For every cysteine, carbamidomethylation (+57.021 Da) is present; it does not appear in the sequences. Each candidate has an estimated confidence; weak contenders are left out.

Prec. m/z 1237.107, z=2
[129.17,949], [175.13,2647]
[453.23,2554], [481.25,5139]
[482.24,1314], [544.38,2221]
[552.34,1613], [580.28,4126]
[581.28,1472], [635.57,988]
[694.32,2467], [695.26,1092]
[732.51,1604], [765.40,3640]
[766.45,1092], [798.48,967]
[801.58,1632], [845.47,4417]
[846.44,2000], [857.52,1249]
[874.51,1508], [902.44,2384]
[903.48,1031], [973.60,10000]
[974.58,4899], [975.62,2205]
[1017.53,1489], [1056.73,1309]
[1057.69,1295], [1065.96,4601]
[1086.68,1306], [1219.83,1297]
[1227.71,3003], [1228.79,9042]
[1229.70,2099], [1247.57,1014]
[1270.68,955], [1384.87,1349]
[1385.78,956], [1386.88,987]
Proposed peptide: DIDHVNAHATATPIGDTAEANALR (very high, 99%)
Modifications: none
Calculated mass: 2472.1993 Da
Backbone bonds with an ion: 12 of 23
From protein: 3-oxoacyl-(Acyl-carrier-protein) synthase 1 KasA (kasA, I7FPP0)
Labelled peaks:
- y1, 175.13
- a4, 453.23
- b4, 481.25
- b4 M+1, 482.24
- y5, 544.38
- a5, 552.34
- b5, 580.28
- b5 M+1, 581.28
- b6, 694.32
- b6 M+1, 695.26
- b7, 765.40
- b7 M+1, 766.45
- y8, 845.47
- y8 M+1, 846.44
- a8, 874.51
- b8, 902.44
- b8 M+1, 903.48
- b9, 973.60
- b9 M+1, 974.58
- y10, 1017.53
- y21-H2O++, 1056.73
- y21++, 1065.96
- y12, 1227.71

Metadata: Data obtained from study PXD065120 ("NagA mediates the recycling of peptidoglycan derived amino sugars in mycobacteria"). Material from Mycolicibacterium smegmatis was analysed. Sample conditions: material: whole cells; medium: Middlebrook 7H9; time: mid-exponential phase (OD600 0.8); genotype: wild type. The digest was prepared with trypsin. Note that the instrument was Orbitrap Fusion. MS2 resolution: low (0.5 m/z tolerance).